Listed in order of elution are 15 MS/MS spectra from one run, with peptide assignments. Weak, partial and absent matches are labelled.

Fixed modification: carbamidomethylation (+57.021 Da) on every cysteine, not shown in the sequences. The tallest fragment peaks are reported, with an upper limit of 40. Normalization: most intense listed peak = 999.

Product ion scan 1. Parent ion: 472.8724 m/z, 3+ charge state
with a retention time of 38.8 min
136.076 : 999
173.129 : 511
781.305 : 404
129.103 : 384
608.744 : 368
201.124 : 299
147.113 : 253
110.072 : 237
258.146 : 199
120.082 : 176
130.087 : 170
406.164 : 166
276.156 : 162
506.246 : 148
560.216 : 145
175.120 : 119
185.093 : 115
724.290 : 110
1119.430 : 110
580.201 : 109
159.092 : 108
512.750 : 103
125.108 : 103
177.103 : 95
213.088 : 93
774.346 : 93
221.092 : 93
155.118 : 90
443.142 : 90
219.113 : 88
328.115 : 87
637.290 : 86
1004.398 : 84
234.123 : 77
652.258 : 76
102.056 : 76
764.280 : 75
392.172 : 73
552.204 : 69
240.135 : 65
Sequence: LSPDDDHMTEEK - 99%
Annotation:
- 173.129: a2+
- 129.103: y1-H2O+
- 608.744: y10++
- 201.124: b2+
- 147.113: y1+
- 110.072: imm. H
- 258.146: y2-H2O+
- 130.087: y1-NH3+
- 406.164: y10+++
- 276.156: y2+
- 506.246: y4+
- 560.216: y9++
- 185.093: internal SP
- 1119.430: y9+
- 580.201: internal PDDDH
- 213.088: internal PD
- 774.346: y6+
- 443.142: internal PDDD
- 328.115: internal PDD
- 637.290: y5+
- 1004.398: y8+
- 652.258: y11++
- 102.056: imm. E

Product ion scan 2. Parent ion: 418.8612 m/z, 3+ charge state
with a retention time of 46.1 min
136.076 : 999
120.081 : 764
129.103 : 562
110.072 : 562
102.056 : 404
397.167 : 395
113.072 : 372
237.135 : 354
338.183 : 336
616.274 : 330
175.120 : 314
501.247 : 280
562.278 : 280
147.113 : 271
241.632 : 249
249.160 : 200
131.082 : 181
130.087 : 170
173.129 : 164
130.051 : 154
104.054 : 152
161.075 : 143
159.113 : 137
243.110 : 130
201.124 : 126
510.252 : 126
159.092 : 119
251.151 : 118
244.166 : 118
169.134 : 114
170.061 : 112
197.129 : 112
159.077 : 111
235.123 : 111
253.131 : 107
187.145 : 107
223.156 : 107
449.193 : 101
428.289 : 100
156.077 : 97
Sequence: VHCLEDYYR - 99%
Annotation:
- 136.076: imm. Y
- 110.072: imm. H
- 102.056: imm. E
- 397.167: b3+
- 237.135: b2+
- 338.183: y2+
- 616.274: y4+
- 175.120: y1+
- 501.247: y3+
- 510.252: b4+

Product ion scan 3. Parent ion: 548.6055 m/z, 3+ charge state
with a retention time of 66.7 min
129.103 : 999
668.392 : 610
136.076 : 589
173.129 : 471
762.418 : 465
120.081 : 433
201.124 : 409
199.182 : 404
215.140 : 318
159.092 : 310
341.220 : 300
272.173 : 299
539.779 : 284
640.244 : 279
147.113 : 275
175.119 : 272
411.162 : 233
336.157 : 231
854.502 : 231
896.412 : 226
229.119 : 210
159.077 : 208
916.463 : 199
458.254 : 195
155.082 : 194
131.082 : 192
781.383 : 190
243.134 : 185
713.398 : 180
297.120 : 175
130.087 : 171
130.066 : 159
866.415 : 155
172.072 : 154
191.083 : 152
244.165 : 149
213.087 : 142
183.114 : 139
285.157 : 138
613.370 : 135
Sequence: TGSDEYTKPYDVIR - 60%; else GTSKAFDRDPYCVK - 5%
Annotation (best match):
- 136.076: imm. Y
- 762.418: y6+
- 175.119: y1+
- 159.077: b2+
- 131.082: a2+

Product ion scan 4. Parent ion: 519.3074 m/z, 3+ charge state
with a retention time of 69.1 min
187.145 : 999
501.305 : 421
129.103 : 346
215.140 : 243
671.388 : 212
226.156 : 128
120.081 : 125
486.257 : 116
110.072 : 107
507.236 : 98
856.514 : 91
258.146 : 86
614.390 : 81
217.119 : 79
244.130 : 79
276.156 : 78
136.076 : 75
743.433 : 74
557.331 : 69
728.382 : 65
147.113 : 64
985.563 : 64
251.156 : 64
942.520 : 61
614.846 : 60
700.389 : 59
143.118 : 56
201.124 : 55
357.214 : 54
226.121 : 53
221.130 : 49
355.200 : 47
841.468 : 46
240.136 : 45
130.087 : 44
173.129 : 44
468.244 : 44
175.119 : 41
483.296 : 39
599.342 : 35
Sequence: TLLDKEIEIPKEK - 99%
Annotation:
- 187.145: a2+
- 501.305: y4+
- 129.103: y1-H2O+
- 215.140: b2+
- 671.388: y11++
- 226.156: internal PK
- 486.257: internal LDKE
- 856.514: y7+
- 258.146: y2-H2O+
- 614.390: y5+
- 244.130: internal DK
- 276.156: y2+
- 743.433: y6+
- 557.331: y9++
- 147.113: y1+
- 985.563: y8+
- 251.156: y4++
- 942.520: b8+
- 614.846: y10++
- 700.389: b6+
- 357.214: internal LDK
- 355.200: internal PKE
- 130.087: y1-NH3+
- 483.296: y4-H2O+

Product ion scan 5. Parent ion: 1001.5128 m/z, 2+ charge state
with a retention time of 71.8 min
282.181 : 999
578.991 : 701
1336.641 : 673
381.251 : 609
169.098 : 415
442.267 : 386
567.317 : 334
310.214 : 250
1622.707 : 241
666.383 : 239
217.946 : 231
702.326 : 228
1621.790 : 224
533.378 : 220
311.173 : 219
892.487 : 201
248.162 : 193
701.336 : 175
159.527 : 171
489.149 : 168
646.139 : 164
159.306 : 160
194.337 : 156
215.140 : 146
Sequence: APIVADVSQNDSTTNLQTK - 90%
Annotation:
- 282.181: b3+
- 1336.641: y12+
- 381.251: b4+
- 169.098: b2+
- 567.317: b6+
- 310.214: internal PIV
- 666.383: b7+
- 1621.790: y15+
- 892.487: y8+
- 248.162: y2+

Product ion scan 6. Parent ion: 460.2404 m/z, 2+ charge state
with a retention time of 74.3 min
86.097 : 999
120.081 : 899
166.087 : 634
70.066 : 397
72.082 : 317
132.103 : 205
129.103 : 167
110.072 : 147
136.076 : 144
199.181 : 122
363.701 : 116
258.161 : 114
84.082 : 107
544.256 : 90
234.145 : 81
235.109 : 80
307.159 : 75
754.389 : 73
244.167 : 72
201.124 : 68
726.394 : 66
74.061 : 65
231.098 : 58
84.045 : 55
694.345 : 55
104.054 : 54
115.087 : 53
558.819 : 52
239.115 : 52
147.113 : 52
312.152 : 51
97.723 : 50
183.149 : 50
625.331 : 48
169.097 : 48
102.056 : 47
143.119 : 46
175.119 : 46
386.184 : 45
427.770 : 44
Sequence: FTHTGPIF - 85%
Annotation:
- 86.097: imm. L/I
- 120.081: imm. F
- 166.087: y1+
- 70.066: imm. P
- 110.072: imm. H
- 544.256: b5+
- 754.389: b7+
- 726.394: a7+
- 74.061: imm. T
- 239.115: internal TH
- 312.152: b6-H2O++
- 386.184: b3+

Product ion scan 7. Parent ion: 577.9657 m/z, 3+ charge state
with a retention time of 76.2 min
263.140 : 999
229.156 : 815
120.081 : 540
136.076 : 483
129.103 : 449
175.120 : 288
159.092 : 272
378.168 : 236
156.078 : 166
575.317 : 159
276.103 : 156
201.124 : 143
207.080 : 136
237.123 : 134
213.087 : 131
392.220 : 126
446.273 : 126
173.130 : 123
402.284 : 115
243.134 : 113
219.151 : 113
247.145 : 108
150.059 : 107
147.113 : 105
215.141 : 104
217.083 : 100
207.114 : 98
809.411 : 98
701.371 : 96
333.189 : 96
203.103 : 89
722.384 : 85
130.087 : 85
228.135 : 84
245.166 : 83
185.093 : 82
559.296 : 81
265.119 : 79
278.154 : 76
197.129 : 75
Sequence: GIHPTTVSESFELASR via the M+1 peak - 85%
Annotation:
- 120.081: imm. F
- 175.120: y1+
- 575.317: y5+
- 446.273: y4+
- 809.411: y7+
- 333.189: y3+
- 722.384: y6+

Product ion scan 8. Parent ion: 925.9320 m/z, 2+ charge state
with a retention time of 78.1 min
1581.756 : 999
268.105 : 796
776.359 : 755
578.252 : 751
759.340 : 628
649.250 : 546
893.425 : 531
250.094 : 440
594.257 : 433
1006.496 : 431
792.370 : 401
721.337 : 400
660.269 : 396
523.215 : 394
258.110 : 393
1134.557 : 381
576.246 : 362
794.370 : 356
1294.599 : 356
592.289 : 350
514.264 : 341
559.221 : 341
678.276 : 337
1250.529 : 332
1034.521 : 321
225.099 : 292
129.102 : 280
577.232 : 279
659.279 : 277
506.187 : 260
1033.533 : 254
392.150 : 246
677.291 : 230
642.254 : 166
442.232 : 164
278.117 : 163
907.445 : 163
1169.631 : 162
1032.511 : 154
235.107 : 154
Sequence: VDVDQCQLTAESCGIR - 90%
Annotation:
- 893.425: y8+
- 1006.496: y9+
- 792.370: y7+
- 721.337: y6+
- 1134.557: y10+
- 1294.599: y11+
- 592.289: y5+

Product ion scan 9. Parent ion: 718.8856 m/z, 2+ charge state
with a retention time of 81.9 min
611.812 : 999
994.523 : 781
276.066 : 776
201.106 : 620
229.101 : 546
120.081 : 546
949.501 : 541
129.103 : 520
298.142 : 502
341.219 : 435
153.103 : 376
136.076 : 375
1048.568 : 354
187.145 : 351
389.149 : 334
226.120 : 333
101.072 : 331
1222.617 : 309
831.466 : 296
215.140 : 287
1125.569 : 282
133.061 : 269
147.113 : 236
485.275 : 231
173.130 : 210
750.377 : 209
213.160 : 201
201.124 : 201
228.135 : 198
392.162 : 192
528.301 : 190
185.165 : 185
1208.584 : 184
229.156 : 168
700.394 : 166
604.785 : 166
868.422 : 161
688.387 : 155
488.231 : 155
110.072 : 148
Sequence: LTPMYNGEVATLK - 90%
Annotation:
- 611.812: y11++
- 994.523: y9+
- 129.103: y1-H2O+
- 136.076: imm. Y
- 187.145: a2+
- 1222.617: y11+
- 831.466: y8+
- 215.140: b2+
- 1125.569: y10+
- 147.113: y1+
- 392.162: internal PMY
- 700.394: y7-NH3+

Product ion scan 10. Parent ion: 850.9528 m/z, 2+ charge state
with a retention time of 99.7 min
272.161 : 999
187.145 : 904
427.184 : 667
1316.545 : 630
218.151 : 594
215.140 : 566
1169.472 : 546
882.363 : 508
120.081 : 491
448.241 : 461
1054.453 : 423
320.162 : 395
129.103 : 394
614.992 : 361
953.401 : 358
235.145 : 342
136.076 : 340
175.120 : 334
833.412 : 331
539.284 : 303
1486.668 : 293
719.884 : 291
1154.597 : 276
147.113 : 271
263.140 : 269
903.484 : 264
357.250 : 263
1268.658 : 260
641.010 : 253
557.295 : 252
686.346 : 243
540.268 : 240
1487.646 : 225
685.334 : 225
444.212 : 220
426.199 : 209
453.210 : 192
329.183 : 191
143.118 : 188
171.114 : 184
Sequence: VYGIDHIDQLVTEAK - 99%
Annotation:
- 218.151: y2+
- 448.241: y4+
- 320.162: b3+
- 129.103: y1-H2O+
- 235.145: a2+
- 136.076: imm. Y
- 719.884: y13++
- 1154.597: b10+
- 147.113: y1+
- 263.140: b2+
- 903.484: y8+
- 1268.658: y11+
- 685.334: b6+
- 329.183: y3-H2O+

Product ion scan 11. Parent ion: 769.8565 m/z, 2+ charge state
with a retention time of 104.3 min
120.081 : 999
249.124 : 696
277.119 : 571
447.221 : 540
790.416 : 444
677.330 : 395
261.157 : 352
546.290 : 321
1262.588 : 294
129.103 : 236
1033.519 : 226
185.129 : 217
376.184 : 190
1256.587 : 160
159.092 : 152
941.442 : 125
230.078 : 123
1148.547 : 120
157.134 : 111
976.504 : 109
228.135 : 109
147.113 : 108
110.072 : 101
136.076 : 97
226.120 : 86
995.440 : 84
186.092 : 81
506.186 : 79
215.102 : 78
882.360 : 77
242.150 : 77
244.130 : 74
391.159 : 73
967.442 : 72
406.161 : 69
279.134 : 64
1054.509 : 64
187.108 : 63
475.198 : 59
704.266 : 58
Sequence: FENDGWLMVADNK - 99%
Annotation:
- 120.081: imm. F
- 249.124: a2+
- 277.119: b2+
- 447.221: y4+
- 790.416: y7+
- 677.330: y6+
- 261.157: y2+
- 546.290: y5+
- 1262.588: y11+
- 129.103: y1-H2O+
- 1033.519: y9+
- 376.184: y3+
- 159.092: imm. W
- 230.078: internal ND
- 1148.547: y10+
- 976.504: y8+
- 147.113: y1+
- 506.186: b4+
- 244.130: y2-NH3+
- 391.159: b3+

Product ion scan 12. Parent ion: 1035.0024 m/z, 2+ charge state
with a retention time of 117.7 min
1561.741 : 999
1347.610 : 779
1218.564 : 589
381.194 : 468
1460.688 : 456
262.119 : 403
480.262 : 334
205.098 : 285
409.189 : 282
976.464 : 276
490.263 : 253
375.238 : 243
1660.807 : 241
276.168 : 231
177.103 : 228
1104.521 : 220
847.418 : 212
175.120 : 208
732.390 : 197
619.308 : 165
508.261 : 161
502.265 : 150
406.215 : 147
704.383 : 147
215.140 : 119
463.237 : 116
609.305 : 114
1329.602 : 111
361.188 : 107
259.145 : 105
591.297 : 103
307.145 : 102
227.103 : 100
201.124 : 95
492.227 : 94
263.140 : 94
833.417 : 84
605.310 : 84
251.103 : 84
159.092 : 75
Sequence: GFGFVTLENQEDLEDVTR - 99%
Annotation:
- 1561.741: y13+
- 1347.610: y11+
- 1218.564: y10+
- 381.194: a4+
- 1460.688: y12+
- 262.119: b3+
- 480.262: a5+
- 205.098: b2+
- 409.189: b4+
- 976.464: y8+
- 490.263: y4+
- 375.238: y3+
- 1660.807: y14+
- 276.168: y2+
- 177.103: a2+
- 1104.521: y9+
- 847.418: y7+
- 175.120: y1+
- 732.390: y6+
- 619.308: y5+
- 508.261: b5+
- 704.383: b7-H2O+
- 215.140: internal TL
- 609.305: b6+
- 1329.602: y11-H2O+
- 591.297: b6-H2O+
- 201.124: internal VT
- 833.417: b8-H2O+

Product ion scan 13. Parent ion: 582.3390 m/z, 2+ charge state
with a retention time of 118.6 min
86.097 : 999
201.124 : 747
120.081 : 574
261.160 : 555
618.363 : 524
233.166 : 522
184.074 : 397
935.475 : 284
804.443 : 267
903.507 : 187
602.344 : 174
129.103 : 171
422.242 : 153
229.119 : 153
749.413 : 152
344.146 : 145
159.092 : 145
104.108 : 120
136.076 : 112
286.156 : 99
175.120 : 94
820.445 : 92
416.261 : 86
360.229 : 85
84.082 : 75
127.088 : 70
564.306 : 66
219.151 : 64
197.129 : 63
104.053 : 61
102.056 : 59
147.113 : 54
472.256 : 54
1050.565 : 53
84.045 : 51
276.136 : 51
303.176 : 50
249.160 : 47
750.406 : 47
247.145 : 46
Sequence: IFVWPVFQK - 99%
Annotation:
- 86.097: imm. L/I
- 120.081: imm. F
- 261.160: b2+
- 618.363: y5+
- 233.166: a2+
- 804.443: y6+
- 903.507: y7+
- 129.103: y1-H2O+
- 422.242: y3+
- 159.092: imm. W
- 286.156: internal VW
- 360.229: b3+
- 84.082: imm. K-NH3
- 219.151: internal FV-CO
- 197.129: internal PV
- 147.113: y1+
- 472.256: internal PVFQ
- 84.045: imm. Q-NH3
- 276.136: internal FQ
- 247.145: internal FV

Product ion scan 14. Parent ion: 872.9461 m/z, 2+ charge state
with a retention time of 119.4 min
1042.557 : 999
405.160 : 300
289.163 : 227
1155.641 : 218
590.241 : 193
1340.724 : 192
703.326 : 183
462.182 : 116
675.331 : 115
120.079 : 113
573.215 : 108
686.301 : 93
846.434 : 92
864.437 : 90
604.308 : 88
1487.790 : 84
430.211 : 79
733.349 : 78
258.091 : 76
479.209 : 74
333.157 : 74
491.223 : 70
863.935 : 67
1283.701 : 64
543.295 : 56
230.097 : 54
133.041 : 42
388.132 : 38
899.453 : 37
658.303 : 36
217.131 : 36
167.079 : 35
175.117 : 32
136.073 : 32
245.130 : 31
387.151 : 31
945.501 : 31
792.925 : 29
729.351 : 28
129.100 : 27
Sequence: IDELVEFGLPNVDER - 55%
Annotation:
- 120.079: imm. F
- 846.434: b7+
- 864.437: parent-NH3++
- 863.935: parent-H2O++
- 899.453: y8+
- 175.117: y1+
- 729.351: y6+

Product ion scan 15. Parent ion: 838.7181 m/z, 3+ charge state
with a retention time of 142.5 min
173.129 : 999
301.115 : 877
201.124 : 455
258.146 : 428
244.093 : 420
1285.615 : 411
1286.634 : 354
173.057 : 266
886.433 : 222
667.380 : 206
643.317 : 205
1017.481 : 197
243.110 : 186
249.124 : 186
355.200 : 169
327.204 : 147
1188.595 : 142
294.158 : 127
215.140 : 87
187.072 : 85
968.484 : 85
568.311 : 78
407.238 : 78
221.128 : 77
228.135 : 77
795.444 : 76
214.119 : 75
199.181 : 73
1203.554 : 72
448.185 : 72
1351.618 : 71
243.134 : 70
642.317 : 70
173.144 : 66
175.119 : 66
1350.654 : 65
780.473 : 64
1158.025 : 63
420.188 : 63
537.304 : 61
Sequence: SIGLTFEDDGEFWMSFDDFKK - 90%
Annotation:
- 173.129: a2+
- 201.124: b2+
- 258.146: b3+
- 886.433: y7+
- 1017.481: y8+
- 1203.554: y9+
- 537.304: y4+

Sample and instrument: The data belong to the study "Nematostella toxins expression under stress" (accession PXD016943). Material from Nematostella vectensis was analysed. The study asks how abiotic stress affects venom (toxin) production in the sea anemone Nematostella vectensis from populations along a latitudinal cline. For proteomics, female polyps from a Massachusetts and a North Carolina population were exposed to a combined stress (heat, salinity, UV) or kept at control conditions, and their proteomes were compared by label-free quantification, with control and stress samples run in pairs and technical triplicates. Protein digestion was performed with trypsin. Measured on Q Exactive (HCD).